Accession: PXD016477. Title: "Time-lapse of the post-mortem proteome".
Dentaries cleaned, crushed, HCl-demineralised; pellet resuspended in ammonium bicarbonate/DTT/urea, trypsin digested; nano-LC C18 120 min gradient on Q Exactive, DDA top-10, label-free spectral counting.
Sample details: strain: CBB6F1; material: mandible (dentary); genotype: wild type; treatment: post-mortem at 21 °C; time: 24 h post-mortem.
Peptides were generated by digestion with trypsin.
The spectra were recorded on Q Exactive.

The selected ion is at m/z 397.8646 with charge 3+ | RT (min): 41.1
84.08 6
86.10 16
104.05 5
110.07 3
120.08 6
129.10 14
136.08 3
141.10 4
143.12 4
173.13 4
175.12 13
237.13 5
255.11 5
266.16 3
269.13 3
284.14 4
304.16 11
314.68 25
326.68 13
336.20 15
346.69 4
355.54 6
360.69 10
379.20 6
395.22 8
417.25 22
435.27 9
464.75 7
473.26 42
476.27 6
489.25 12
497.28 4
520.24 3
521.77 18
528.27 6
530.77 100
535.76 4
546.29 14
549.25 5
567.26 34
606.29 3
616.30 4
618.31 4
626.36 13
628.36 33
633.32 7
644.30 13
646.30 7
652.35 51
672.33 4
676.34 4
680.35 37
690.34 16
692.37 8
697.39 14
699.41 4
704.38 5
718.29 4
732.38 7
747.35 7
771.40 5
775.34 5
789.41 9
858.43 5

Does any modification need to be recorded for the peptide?
No modification to report.

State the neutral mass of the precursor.
1190.572 Da. Working: subtract the proton mass 1.00728 from the m/z, then multiply by 3.

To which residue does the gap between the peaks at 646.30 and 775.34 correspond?
The peaks are 129.04 apart, matching glutamate (E) with residue mass 129.04.

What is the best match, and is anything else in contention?
MDRVGSEIER
Estimated confidence: 99%
Runners-up: -

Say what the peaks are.
mz,ion
530.77,y9++
473.26,y8++
417.25,y3+
521.77,y9-H2O++
690.34,y6+
86.10,imm(L/I)
546.29,y4+
175.12,y1+
304.16,y2+
789.41,y7+
464.75,y8-NH3++
747.35,a7+
633.32,y5+
646.30,b6+
528.27,y4-H2O+
775.34,b7+
104.05,imm(M)
771.40,y7-H2O+
616.30,y5-NH3+
672.33,y6-H2O+

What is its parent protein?
Heterogeneous nuclear ribonucleoprotein M (Hnrnpm, Q9D0E1), residues 426 to 435.